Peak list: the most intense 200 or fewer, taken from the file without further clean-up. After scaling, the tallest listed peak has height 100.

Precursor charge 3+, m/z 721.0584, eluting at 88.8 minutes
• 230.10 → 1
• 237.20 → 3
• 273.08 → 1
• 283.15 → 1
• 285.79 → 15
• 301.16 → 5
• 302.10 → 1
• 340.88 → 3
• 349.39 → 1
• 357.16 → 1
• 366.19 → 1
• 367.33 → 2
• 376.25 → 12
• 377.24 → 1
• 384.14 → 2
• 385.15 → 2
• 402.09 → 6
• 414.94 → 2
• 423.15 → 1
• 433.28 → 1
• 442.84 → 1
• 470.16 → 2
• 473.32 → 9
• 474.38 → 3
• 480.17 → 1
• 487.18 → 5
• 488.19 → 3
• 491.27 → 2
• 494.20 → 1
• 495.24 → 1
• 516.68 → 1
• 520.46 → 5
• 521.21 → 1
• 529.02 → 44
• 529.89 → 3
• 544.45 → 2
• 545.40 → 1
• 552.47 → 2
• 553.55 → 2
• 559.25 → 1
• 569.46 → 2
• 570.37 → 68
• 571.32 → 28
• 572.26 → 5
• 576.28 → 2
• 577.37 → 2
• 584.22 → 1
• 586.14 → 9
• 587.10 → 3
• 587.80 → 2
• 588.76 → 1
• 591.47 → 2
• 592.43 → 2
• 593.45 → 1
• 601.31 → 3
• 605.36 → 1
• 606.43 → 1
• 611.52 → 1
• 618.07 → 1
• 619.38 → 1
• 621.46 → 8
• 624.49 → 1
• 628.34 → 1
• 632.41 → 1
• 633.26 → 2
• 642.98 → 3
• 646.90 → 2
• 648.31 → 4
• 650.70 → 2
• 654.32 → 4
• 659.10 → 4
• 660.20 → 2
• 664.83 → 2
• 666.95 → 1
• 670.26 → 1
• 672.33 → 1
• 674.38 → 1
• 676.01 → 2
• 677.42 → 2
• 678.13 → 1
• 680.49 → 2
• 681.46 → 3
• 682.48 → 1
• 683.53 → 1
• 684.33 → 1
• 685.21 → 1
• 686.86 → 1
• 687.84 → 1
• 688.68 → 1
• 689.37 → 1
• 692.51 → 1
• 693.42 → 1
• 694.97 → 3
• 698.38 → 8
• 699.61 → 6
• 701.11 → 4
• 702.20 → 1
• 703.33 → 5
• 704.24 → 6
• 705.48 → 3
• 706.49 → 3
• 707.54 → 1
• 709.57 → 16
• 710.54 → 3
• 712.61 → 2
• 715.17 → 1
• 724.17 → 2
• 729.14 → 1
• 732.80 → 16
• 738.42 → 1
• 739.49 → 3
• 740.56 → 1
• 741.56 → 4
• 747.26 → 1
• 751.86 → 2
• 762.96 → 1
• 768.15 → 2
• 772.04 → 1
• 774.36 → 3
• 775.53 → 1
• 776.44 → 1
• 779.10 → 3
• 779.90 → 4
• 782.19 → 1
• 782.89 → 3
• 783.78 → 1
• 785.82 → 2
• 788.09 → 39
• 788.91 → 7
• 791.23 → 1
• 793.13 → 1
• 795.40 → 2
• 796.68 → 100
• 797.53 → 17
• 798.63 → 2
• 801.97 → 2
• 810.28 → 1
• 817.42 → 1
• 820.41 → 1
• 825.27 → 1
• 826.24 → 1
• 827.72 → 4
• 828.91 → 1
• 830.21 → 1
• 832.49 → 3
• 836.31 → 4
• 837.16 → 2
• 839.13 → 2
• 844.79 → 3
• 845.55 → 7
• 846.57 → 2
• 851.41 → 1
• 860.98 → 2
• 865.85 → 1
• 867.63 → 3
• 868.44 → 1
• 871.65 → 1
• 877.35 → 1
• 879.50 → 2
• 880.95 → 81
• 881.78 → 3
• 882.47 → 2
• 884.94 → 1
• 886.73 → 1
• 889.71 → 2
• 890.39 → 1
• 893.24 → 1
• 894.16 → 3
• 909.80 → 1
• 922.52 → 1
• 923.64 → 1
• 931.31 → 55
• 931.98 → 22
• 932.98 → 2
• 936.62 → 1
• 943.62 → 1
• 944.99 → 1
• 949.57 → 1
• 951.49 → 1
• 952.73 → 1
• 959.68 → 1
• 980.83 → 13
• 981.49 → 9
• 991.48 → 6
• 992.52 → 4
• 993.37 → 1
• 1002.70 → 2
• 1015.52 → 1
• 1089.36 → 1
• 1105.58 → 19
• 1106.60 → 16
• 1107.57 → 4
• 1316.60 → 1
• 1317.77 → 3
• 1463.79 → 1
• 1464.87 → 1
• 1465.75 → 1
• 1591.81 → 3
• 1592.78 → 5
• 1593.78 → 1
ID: SPAGSIVHELNPNFQPPK[TMT6plex] [very high]
Modifications: a TMT 6/10/11-plex tag on K18 | Theoretical neutral mass: 2160.1530 Da | Precursor error: +0.2 ppm | Cleavages seen: 7 of 17 | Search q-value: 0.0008 | Species: Homo sapiens | Neutral mass: 2160.153 Da | Residues the ladder does not order: S1-L10, P12-N13
Fragment ions: y2++ at 237.20 | y3++ at 285.79 | y1+ at 376.25 | y1+ iso1 at 377.24 | y2+ at 473.32 | y2+ iso1 at 474.38 | y7++ at 529.02 | y3+ at 570.37 | y3+ iso1 at 571.32 | y8++ at 586.14 | y4-NH3+ at 681.46 | y4-NH3+ iso1 at 682.48 | y4+ at 698.38 | b14++ at 732.80 | b15++ at 796.68 | y5+ at 845.55 | y5+ iso1 at 846.57 | b10+ at 991.48 | b10+ iso1 at 992.52 | b11+ at 1105.58 | b11+ iso1 at 1106.60 | b15+ at 1591.81

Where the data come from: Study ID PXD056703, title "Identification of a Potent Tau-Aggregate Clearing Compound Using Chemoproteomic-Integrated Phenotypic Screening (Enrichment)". The sample is from Homo sapiens. Recorded for this sample: strain: SH-SY5Y; material: cell lysate; extract: streptavidin enrichment of probe-labelled proteins. Cleavage enzyme: trypsin. Setup: Orbitrap Fusion Lumos, CID. Fragment tolerance: 0.5 m/z.